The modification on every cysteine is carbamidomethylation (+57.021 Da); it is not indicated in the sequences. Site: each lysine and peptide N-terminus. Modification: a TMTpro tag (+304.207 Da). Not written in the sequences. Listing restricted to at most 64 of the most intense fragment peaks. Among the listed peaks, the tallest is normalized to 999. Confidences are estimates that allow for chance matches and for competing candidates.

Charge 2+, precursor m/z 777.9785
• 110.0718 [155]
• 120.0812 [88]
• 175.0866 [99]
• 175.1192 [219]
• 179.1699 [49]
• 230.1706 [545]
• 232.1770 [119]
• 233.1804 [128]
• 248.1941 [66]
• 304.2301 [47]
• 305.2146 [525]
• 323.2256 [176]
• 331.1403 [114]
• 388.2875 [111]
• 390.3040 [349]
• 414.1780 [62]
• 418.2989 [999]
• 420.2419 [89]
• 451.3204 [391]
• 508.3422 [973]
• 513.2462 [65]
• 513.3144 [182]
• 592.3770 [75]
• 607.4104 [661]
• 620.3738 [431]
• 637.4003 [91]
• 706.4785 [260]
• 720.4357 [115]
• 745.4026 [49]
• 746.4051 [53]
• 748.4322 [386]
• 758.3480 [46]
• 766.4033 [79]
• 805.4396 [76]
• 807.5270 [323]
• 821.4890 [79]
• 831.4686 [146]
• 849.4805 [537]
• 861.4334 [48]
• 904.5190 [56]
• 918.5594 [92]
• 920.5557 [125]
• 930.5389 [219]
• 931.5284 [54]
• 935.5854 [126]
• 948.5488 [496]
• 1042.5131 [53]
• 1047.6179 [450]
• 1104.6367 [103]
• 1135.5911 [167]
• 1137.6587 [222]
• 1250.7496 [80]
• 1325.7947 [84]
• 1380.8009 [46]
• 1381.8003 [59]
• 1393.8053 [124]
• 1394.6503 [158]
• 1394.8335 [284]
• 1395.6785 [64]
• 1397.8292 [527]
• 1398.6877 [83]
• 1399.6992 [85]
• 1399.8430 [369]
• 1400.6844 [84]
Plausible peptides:
1. LW[+15.9949]QTVVGK 90%
Mods: oxidation on W2 | Chemical formula: C60[13C]14H121N13[15N]4O18 | Monoisotopic mass: 1553.9427 Da | Error: -0.1 ppm | Intensity explained: 62% | Cleavages seen: 7 of 7 | Precursor neutral mass: 1553.942 Da | Residues whose order the peaks leave open: none
Fragment assignments:
| m/z | ion |
|---|---|
| 305.2146 | cleaved tag |
| 331.1403 | internal W[+15.9949]Q |
| 390.3040 | a1 |
| 418.2989 | b1 |
| 451.3204 | y1 |
| 508.3422 | y2 |
| 592.3770 | a2 |
| 607.4104 | y3 |
| 620.3738 | b2 |
| 706.4785 | y4 |
| 720.4357 | a3 |
| 748.4322 | b3 |
| 807.5270 | y5 |
| 821.4890 | a4 |
| 831.4686 | b4-H2O |
| 849.4805 | b4 |
| 918.5594 | y6-NH3 |
| 920.5557 | a5 |
| 930.5389 | b5-H2O |
| 931.5284 | b5-NH3 |
| 935.5854 | y6 |
| 948.5488 | b5 |
| 1047.6179 | b6 |
| 1104.6367 | b7 |
| 1137.6587 | y7 |

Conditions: Recorded for this sample: organism: Homo sapiens; influenza A virus; strain: A549; material: cells; fraction: F13. The sample was digested using trypsin. Fragmentation used: HCD.